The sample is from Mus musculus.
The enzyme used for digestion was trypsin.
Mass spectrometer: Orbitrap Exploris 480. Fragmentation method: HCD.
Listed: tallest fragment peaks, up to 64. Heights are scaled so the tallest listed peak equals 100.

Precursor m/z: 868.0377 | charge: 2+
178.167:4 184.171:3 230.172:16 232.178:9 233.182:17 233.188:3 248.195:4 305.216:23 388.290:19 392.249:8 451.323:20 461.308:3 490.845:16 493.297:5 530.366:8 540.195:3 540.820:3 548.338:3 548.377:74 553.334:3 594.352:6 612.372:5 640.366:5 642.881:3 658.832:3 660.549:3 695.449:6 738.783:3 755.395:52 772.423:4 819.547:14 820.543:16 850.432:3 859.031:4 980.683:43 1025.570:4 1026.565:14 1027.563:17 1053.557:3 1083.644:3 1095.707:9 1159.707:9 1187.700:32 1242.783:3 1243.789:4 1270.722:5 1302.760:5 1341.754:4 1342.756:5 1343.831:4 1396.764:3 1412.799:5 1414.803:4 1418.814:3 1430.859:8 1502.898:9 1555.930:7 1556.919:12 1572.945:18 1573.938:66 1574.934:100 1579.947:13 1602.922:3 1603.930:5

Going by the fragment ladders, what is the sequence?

For precursor m/z 868.0377 and charge 2+: neutral mass 1734.061 Da.

y series from the C-terminal end, starting value H2O + H+ (19.018):
y1 451.323: +432.305 = K(+304.21)
y2 548.377: +97.054 = P
y3 980.683: +432.306 = K(+304.21)
y4 1095.707: +115.024 = D
y5 1242.783: +147.076 = F
y6 1343.831: +101.048 = T
From the last y ion to the intact peptide (MH+): 391.24 = S with the terminal +304.21

b series, read from the N-terminus, starting from a proton (1.007):
b1 392.249: +391.242 = S with the terminal +304.21
b2 493.297: +101.048 = T
b3 640.366: +147.069 = F
b4 755.395: +115.029 = D
b5 1187.700: +432.305 = K(+304.21)
From the end of the b ladder to the whole peptide (MH+, less water): 529.36 = a gap that may be K(+304.21) + P (this step gives no order)

With a calculated mass of 1734.050 Da, [+304.2071]-STFDK[+304.2071]PK[+304.2071] is the matched peptide.

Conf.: near certain
Ion assignments: {"305.22": "whole tag", "392.25": "b1", "451.32": "y1", "493.30": "b2", "530.37": "y2-H2O", "548.38": "y2", "594.35": "b5(2+)", "612.37": "a3", "640.37": "b3", "642.88": "b6(2+)", "755.40": "b4", "859.03": "prec-H2O(2+)", "980.68": "y3", "1095.71": "y4", "1159.71": "a5", "1187.70": "b5", "1242.78": "y5", "1243.79": "y5 M+1", "1343.83": "y6"}